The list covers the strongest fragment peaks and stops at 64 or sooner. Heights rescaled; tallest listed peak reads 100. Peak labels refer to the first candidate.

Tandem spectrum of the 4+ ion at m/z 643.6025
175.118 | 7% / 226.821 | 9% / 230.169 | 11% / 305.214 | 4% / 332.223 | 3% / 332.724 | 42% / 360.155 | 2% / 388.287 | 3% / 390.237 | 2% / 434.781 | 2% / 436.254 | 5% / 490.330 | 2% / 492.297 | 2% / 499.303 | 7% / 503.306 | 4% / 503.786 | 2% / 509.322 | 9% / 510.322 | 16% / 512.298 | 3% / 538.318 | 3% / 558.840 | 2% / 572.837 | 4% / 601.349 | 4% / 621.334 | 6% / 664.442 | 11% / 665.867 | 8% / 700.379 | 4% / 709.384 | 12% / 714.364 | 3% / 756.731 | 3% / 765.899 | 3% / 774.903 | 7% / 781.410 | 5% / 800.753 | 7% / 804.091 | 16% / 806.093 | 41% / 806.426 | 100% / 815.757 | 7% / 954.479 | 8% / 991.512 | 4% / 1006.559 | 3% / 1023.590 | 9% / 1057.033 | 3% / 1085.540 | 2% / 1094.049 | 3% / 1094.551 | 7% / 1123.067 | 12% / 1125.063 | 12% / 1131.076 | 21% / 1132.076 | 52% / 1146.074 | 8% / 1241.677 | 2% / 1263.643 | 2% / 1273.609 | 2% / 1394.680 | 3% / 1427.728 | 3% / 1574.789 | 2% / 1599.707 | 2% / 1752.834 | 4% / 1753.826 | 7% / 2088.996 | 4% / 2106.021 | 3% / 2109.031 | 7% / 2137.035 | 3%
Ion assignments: 175.118 = y1; 664.442 = y3; 332.724 = y3(2+); 390.237 = y4(2+); 1023.590 = y6; 512.298 = y6(2+); 621.334 = y8(2+); 1427.728 = y10; 714.364 = y10(2+); 1574.789 = y11; 436.254 = b1; 434.781 = b2(2+); 499.303 = b3(2+); 572.837 = b4(2+); 601.349 = b5(2+); 665.867 = b6(2+); 709.384 = b7(2+); 774.903 = b8(2+); 954.479 = b11(2+); 1006.559 = y6-NH3; 503.786 = y6-NH3(2+); 700.379 = b7-H2O(2+); 765.899 = b8-H2O(2+); 360.155 = internal PFD; 305.214 = cleaved tag
Assignment: (tmtpro)-MK(tmtpro)EFGESMPFDGK(tmtpro)R [confident]
PTMs: a TMTpro tag on the N-terminus, a TMTpro tag on K2 and a TMTpro tag on K13
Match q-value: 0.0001
Observed mass: 2570.381 Da
Order taken from the database: P9-F10, G12-K13

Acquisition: Digestion of the proteins employed trypsin. Spectra were acquired on Orbitrap Fusion Lumos.